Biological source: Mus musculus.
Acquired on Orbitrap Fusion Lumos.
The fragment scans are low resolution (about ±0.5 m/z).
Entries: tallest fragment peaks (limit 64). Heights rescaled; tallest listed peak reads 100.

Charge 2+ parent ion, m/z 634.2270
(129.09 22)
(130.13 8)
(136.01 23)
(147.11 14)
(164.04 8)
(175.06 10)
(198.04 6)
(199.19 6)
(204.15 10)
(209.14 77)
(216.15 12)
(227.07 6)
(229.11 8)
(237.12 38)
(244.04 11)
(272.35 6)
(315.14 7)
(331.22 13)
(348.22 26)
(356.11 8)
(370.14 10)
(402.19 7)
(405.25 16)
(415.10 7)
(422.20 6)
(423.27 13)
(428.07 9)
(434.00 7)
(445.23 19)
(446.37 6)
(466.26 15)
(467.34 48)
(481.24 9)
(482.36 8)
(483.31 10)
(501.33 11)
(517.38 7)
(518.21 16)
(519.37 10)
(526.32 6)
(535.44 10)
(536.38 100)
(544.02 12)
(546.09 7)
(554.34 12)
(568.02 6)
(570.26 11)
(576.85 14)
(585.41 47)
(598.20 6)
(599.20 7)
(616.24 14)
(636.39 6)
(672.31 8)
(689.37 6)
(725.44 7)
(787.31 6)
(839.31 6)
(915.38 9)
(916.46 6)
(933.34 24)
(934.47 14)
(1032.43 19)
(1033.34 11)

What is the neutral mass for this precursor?
The m/z less the proton mass (1.00728), all multiplied by 2, is 1266.439 Da.

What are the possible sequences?
1. HVEDEDNDS[Phospho]K, probability 0.99

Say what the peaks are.
129.09 y1-18 | 147.11 y1 | 209.14 a2 | 216.15 y2-98 | 237.12 b2 | 331.22 y3-98 | 348.22 b3-18 | 445.23 y4-98 | 446.37 y4-98 isotope | 467.34 y8-98^2 | 481.24 b4 | 585.41 prec-98^2 | 689.37 y6-98 | 725.44 b6 | 787.31 y6 | 839.31 b7 | 933.34 y8-98 | 934.47 y8-98 isotope | 1032.43 y9-98 | 1033.34 y9-98 isotope

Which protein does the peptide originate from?
Ceramide kinase (Cerk, Q8K4Q7), residues 464 to 473.

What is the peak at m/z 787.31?
The signal at m/z 787.31 corresponds to y6, namely the last 6 residues (EDNDSK), charge 1+.

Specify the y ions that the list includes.
y1 and y6.